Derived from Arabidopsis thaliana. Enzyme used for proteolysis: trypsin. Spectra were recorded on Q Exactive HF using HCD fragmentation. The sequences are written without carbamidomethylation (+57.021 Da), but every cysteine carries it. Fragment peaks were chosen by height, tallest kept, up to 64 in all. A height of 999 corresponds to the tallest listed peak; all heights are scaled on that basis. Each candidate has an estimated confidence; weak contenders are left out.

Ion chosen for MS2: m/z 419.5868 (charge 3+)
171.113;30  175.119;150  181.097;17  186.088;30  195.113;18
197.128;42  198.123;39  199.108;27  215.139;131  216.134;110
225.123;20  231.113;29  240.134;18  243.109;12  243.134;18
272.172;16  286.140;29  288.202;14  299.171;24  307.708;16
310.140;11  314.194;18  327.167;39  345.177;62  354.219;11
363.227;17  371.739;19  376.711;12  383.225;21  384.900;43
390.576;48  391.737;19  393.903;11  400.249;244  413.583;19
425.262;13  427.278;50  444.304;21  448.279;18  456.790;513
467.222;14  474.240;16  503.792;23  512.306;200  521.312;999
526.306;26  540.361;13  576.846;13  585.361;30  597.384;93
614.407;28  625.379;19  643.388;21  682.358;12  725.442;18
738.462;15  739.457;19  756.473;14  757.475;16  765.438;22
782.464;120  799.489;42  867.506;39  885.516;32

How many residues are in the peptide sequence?
The peptide is 11 residues long.

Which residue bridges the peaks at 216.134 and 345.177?
Between the peaks lies a gap of 129.043, matching glutamate (E), for which the residue mass is 129.043.

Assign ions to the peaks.
175.12 (y1 +R) | 444.30 (y3 +IR) | 614.41 (y5 +GI) | 307.71 (y5^2+) | 371.74 (y6^2+ +Q) | 799.49 (y7 +G) | 400.25 (y7^2+) | 456.79 (y8^2+ +I) | 521.31 (y9^2+ +E) | 585.36 (y10^2+ +K) | 390.58 (y10^3+) | 216.13 (b2 +SK) | 345.18 (b3 +E) | 314.19 (y2-NH3) | 427.28 (y3-NH3) | 540.36 (y4-NH3) | 597.38 (y5-NH3) | 725.44 (y6-NH3) | 363.23 (y6-NH3^2+) | 782.46 (y7-NH3) | 391.74 (y7-NH3^2+) | 448.28 (y8-NH3^2+) | 512.31 (y9-H2O^2+) | 576.85 (y10-NH3^2+) | 198.12 (b2-H2O) | 199.11 (b2-NH3) | 327.17 (b3-H2O) | 682.36 (b7-H2O) | 413.58 (precursor-H2O^3+) | 171.11 (IG internal) | 186.09 (GQ internal) | 215.14 (EI-CO internal) | 225.12 (EI-H2O internal) | 243.11 (GQG internal) | 243.13 (EI internal) | 299.17 (IGQ internal)

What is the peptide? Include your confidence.
SKEIGQGIIRR
Certainty: near certain, 99%